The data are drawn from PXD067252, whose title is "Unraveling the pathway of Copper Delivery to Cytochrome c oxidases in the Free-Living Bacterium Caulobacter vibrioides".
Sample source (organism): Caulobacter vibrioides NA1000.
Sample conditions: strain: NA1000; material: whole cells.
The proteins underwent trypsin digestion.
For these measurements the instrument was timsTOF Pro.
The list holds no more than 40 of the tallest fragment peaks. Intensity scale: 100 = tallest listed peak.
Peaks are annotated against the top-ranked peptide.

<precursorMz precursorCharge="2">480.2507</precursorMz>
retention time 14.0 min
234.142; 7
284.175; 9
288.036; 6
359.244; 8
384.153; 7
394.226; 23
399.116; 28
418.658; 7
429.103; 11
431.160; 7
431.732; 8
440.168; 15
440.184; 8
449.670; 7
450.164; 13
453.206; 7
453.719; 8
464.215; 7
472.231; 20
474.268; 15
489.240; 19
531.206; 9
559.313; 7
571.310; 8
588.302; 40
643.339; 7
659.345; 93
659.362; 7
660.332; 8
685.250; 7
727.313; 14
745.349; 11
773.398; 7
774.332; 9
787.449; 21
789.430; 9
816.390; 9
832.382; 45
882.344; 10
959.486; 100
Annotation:
y3 +AIR	359.244
y4 +D	474.268
y5 +N	588.302
y6 +A	659.345
y7 +K	787.449
y7 2+	394.226
Putative IDs: {"GDKANDAIR": "99%"}
Theoretical neutral mass: 958.4832 Da; Bond coverage: 5 of 8; From protein: NAD-specific glutamate dehydrogenase GdhZ (gdhZ, A0A0H3C571); Location: 1104-1112; Specificity: one end was not made by the enzyme